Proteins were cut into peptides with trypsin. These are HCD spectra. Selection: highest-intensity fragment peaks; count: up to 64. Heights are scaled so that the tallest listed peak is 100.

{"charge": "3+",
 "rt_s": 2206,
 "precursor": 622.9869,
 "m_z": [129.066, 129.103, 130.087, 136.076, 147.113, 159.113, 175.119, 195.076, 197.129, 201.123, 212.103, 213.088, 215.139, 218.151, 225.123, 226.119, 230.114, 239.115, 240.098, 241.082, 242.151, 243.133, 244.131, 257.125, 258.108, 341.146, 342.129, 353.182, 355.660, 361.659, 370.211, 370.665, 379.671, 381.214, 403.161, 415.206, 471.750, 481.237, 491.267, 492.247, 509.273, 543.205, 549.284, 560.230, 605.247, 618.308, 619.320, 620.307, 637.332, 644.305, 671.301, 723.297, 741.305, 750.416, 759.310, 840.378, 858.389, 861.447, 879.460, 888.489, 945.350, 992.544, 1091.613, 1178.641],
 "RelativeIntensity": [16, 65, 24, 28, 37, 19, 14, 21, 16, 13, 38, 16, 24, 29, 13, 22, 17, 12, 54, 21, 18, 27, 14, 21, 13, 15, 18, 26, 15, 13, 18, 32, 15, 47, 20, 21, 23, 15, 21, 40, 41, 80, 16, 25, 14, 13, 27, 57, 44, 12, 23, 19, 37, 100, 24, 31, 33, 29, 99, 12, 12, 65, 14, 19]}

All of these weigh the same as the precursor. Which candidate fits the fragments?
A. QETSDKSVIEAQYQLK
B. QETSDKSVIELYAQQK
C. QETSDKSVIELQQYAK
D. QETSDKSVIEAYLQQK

Answer: C

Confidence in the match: near certain, 99%
Fragment matches: {"750.416": "y6", "879.460": "y7", "543.205": "b5-H2O", "129.103": "y1-H2O", "992.544": "y8", "620.307": "y5-NH3", "240.098": "b2-H2O", "381.214": "y3", "637.332": "y5", "509.273": "y4", "492.247": "y4-NH3", "147.113": "y1", "858.389": "b8-NH3", "861.447": "y7-H2O", "218.151": "y2", "136.076": "Y immonium", "243.133": "internal-IE", "130.087": "y1-NH3", "759.310": "b7-NH3", "215.139": "internal-IE-CO", "671.301": "b6-H2O", "257.125": "internal-QQ", "241.082": "b2-NH3", "1178.641": "y10", "370.211": "internal-LQQ", "242.151": "internal-LQ", "342.129": "b3-NH3", "230.114": "a2", "379.671": "b7-H2O^2+", "341.146": "b3-H2O", "1091.613": "y9", "244.131": "internal-DK", "201.123": "y2-NH3", "258.108": "b2", "225.123": "internal-IE-H2O"}